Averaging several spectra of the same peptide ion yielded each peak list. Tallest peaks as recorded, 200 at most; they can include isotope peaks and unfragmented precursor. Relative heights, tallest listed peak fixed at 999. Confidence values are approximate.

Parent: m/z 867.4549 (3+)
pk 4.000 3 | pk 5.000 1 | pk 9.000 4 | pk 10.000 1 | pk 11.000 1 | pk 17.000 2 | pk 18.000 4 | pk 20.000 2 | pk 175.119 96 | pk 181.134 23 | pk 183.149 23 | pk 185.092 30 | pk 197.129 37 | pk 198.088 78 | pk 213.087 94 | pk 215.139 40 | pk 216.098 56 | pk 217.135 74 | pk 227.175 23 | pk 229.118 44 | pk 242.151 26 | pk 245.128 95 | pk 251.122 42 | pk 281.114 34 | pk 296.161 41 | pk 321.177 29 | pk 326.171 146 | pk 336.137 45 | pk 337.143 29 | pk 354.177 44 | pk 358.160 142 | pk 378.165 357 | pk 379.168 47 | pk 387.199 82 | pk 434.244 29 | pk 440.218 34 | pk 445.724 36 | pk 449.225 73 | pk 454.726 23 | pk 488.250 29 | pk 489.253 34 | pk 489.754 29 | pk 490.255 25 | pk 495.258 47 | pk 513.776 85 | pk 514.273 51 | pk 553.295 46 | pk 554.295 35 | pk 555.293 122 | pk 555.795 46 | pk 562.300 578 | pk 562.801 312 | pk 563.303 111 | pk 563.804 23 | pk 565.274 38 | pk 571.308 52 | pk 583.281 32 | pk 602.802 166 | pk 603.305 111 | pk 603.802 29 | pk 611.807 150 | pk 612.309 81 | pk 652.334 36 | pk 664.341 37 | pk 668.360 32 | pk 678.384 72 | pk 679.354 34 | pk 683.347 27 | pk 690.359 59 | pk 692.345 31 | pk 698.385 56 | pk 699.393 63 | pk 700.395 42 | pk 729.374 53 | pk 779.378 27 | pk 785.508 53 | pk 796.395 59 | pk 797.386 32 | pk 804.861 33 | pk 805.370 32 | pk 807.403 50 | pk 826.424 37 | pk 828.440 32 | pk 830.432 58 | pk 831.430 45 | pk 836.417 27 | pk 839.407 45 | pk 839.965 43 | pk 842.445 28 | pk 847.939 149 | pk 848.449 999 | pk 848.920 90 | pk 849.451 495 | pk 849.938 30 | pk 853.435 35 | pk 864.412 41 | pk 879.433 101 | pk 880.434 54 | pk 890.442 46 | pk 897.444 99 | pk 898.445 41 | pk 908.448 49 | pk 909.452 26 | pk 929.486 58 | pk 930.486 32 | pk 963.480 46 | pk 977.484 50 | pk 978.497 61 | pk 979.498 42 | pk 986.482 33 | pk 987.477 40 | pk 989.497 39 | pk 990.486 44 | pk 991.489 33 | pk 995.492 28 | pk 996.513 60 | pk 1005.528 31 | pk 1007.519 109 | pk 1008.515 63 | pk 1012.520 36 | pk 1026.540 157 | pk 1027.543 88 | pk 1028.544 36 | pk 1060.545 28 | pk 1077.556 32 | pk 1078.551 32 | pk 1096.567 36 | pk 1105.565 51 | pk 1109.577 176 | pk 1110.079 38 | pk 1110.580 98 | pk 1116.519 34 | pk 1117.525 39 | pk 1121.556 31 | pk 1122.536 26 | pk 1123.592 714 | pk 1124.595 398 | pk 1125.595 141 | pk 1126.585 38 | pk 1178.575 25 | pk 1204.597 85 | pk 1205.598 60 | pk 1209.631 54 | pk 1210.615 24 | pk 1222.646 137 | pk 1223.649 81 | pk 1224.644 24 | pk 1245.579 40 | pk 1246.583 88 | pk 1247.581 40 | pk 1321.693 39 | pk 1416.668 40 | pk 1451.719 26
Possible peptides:
1. DPLPGAQQTVNTVVPPSLSAHC(cam)LK(pam) (probable)
Modified residues: carbamidomethylation on C22 and propionamide on K24
Calculated mass: 2599.3428 Da
Intensity explained: 9%
Cleavages seen: 8 of 23
Protein: Magnesium-transporting ATPase, P-type 1 (mgtA, P0ABB8)
Organism: Escherichia coli
Order taken from the database: D1-P2, P4-Q7, T12-V13, V14-K24
Marked peaks: a2 = 185.092, b2 = 213.087, b3 = 326.171, b7 = 679.354, b8 = 807.403, b9-H2O = 890.442, b9 = 908.448, b9 isotope = 909.452, b10-H2O = 989.497, b10-NH3 = 990.486, b10-NH3 isotope = 991.489, b10 = 1007.519, b10 isotope = 1008.515, b11 = 1121.556, b12-H2O = 1204.597, b12-H2O isotope = 1205.598, b13 = 1321.693

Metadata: The origin of the sample is Escherichia coli. Fragmentation | HCD.